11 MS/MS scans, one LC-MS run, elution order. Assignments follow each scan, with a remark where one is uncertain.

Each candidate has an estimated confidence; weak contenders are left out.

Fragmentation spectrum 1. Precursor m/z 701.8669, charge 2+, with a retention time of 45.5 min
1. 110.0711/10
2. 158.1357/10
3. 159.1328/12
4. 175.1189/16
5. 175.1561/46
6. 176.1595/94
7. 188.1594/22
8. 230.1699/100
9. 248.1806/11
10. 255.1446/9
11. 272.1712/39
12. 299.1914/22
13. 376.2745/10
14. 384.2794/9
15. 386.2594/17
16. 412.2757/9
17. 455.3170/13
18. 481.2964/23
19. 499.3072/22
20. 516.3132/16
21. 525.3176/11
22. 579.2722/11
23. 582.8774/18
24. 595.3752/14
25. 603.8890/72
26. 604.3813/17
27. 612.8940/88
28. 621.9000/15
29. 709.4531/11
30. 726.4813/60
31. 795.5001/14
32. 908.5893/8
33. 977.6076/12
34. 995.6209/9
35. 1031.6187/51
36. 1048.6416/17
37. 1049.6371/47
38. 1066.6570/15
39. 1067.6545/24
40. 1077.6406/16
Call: (tmt)-S(ph)S(ph)LRPPK(tmt) - likely; or (tmt)-S(ph)S(ph)LPRPK(tmt) - long shot
The order of two neighbouring residues is in doubt.
Interpreted peaks for the leading candidate: [(376.2745, "y1 +K(tmt)"), (726.4813, "y4 +RPP"), (455.3170, "y2-H2O"), (709.4531, "y4-NH3"), (908.5893, "y6-H3PO4"), (579.2722, "b3-H3PO4"), (230.1699, "tag ion")]

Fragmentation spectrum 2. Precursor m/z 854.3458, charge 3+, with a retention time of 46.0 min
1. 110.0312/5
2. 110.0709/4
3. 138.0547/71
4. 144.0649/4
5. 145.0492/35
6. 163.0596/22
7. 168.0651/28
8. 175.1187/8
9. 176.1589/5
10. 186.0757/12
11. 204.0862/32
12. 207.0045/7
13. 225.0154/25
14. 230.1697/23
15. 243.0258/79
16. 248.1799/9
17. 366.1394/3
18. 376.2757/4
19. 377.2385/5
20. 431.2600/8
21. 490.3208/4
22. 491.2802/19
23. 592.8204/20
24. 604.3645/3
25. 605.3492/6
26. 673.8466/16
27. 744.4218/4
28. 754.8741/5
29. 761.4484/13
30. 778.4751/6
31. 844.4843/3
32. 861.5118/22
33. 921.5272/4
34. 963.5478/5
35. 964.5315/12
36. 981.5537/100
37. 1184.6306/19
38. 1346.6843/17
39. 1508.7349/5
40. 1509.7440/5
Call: unknown

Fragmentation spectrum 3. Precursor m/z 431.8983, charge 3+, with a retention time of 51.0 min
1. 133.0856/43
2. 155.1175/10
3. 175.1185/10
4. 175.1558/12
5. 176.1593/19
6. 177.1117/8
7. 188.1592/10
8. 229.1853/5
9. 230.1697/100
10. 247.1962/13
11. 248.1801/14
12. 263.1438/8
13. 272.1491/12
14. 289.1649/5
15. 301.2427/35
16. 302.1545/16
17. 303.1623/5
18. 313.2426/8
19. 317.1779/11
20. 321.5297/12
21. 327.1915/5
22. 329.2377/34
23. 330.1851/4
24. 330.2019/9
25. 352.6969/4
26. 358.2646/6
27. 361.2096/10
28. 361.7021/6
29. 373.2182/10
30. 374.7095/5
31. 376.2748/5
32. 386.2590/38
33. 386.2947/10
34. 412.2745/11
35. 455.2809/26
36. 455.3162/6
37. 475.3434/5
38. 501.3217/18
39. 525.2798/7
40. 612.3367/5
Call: no peptide assigned

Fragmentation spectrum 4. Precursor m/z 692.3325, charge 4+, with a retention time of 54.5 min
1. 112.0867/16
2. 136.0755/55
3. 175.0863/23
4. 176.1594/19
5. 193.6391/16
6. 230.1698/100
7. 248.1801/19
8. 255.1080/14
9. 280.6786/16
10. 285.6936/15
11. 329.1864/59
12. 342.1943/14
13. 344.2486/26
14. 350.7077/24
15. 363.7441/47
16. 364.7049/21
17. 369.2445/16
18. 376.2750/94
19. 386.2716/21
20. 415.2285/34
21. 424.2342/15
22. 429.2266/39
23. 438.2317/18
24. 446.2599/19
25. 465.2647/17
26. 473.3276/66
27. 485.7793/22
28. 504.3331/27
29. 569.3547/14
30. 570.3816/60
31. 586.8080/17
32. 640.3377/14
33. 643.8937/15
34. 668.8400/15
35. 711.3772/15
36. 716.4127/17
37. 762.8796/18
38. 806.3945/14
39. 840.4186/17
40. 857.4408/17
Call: (tmt)-RNLLEDDSDEEEDFFLGPSGPR - long shot
Interpreted peaks: [(342.1943, "y7²⁺"), (386.2716, "b1 +(tmt)-R"), (193.6391, "b1²⁺"), (363.7441, "b4²⁺ +NLL"), (485.7793, "b6²⁺ +ED"), (586.8080, "b8²⁺ +DS"), (112.0867, "immonium R-NH3"), (230.1698, "tag ion")]

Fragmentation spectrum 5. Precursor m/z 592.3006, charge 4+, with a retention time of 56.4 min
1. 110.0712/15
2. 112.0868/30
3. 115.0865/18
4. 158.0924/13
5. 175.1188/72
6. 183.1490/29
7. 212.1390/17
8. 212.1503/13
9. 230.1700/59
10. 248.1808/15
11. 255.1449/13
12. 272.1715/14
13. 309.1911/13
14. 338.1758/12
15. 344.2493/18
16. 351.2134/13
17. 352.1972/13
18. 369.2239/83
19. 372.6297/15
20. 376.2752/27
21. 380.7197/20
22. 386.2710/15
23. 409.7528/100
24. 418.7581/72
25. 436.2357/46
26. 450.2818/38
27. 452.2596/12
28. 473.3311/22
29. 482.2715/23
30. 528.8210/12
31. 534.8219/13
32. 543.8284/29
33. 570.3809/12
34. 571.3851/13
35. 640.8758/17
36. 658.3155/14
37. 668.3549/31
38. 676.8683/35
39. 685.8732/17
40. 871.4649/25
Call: no peptide assigned

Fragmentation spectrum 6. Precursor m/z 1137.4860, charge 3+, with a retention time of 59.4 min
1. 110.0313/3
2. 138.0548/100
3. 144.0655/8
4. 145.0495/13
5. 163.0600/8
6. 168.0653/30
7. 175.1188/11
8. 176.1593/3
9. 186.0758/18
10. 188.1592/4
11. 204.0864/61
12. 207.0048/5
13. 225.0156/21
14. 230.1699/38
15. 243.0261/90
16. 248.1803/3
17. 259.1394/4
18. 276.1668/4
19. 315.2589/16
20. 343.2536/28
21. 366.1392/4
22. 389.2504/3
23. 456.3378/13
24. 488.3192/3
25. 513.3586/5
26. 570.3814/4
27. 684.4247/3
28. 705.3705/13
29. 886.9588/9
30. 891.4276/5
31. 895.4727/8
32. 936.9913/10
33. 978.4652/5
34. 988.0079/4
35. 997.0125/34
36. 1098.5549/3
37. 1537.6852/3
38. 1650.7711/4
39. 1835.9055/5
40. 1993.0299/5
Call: not identified

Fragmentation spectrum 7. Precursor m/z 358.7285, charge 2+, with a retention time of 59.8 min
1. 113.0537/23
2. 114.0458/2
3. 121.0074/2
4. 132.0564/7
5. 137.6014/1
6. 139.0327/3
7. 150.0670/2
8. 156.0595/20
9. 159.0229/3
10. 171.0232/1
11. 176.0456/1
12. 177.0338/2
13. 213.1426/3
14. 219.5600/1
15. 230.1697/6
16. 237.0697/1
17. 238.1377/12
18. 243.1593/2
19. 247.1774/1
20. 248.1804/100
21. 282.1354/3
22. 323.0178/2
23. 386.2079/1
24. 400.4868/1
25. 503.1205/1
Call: not identified

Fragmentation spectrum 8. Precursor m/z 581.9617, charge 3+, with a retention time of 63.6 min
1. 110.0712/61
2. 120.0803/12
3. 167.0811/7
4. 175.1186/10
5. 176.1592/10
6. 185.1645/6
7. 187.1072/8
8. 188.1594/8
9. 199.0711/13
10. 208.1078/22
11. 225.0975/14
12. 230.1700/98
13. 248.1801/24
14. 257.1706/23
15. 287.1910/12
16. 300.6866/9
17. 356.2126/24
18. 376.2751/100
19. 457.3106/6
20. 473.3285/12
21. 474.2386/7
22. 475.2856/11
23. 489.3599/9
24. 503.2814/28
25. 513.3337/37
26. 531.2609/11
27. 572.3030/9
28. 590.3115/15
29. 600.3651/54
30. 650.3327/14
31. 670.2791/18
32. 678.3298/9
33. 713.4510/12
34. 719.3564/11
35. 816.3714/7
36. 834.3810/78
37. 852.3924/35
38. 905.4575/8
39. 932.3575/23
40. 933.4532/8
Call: no peptide assigned

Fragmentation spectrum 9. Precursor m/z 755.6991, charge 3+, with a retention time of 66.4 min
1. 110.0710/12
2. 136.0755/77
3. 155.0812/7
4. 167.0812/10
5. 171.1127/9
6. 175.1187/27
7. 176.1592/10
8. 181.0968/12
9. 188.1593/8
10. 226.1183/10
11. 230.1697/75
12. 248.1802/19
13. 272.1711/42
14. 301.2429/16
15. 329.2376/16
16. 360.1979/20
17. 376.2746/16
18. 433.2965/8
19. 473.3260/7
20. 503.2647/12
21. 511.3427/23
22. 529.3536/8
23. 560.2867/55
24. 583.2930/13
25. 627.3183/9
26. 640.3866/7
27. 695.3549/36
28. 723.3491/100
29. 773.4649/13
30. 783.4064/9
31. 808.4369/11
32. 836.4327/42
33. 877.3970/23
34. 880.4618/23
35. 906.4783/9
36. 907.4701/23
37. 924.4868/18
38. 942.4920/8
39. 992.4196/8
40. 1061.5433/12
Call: unknown

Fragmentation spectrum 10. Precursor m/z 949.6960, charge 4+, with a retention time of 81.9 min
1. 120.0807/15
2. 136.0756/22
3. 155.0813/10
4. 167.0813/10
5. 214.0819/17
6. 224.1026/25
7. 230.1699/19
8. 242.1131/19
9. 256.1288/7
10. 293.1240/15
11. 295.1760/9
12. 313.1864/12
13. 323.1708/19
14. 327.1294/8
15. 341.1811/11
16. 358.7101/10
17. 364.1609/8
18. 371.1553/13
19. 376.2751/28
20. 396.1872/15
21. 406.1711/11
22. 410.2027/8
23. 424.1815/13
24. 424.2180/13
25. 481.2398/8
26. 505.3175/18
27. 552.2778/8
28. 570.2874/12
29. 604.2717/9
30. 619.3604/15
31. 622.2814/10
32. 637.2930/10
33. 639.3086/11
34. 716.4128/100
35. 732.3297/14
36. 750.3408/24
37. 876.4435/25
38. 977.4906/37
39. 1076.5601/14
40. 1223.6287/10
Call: unidentified

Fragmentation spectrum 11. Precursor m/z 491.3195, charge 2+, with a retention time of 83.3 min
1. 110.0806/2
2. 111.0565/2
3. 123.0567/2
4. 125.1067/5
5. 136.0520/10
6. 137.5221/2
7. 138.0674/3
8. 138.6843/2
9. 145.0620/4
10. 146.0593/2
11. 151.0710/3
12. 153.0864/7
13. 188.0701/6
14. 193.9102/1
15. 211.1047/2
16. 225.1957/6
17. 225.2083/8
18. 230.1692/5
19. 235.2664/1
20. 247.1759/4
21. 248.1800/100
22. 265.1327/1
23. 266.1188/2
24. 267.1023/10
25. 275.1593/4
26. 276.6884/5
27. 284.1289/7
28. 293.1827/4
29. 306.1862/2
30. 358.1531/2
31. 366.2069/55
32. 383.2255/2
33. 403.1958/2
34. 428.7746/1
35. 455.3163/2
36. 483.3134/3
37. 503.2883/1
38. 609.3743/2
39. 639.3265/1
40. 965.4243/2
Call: not identified

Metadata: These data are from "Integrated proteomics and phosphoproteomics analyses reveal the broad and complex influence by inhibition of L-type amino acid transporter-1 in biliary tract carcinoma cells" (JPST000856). The sample comes from Homo sapiens. The sample: strain: KKU-100; material: biliary tract cancer cells; extract: IMAC phosphopeptide enrichment. Digestion was done with trypsin. The experiment used Q Exactive as its mass spectrometer.